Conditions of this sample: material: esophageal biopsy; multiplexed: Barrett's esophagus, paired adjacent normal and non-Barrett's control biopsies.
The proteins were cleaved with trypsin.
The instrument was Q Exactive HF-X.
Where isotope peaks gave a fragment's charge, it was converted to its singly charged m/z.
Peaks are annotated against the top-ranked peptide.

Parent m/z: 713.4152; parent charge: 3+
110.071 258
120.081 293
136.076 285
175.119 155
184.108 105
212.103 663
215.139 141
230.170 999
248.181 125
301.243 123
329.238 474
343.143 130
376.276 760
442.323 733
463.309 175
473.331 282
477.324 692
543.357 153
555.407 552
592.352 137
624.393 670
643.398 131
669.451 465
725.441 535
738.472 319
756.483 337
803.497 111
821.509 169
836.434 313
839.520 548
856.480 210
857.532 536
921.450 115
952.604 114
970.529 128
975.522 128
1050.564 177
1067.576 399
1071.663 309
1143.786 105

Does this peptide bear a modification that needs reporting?
Yes. On the peptide: a TMT 6/10/11-plex tag on the N-terminus and a TMT 6/10/11-plex tag on K15.

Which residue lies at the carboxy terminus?
Lysine [K].

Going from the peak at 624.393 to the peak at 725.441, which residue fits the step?
Peak-to-peak difference 101.048; matches threonine (T), residue mass 101.048.

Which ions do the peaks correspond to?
{"376.28": "y1 +K[TMT6plex]", "477.32": "y2 +T", "624.39": "y3 +F", "725.44": "y4 +T", "856.48": "y5 +M", "970.53": "y6 +N", "1067.58": "y7 +P", "329.24": "b1 +[TMT6plex]-V", "442.32": "b2 +I", "555.41": "b3 +I", "669.45": "b4 +N", "756.48": "b5 +S", "857.53": "b6 +T", "1071.66": "b8 +IT", "738.47": "b5-H2O", "839.52": "b6-H2O", "952.60": "b7-H2O", "301.24": "a1", "184.11": "PN-CO internal", "212.10": "PN internal", "215.14": "TI internal", "343.14": "PNM internal", "120.08": "Imm-F", "230.17": "whole tag"}

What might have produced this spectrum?
1) [TMT6plex]-VIINSTITPNMTFTK[TMT6plex], probability 0.99

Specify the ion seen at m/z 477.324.
That peak, m/z 477.324, is y2: the last 2 residues (TK), charge 1+.

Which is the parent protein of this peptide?
Homer protein homolog 2 (HOMER2, Q9NSB8), residues 55 to 69.

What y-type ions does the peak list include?
y1, y2, y3, y4, y5, y6 and y7.

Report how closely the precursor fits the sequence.
Using the theoretical m/z of 713.4147, one obtains an error of +0.7 ppm.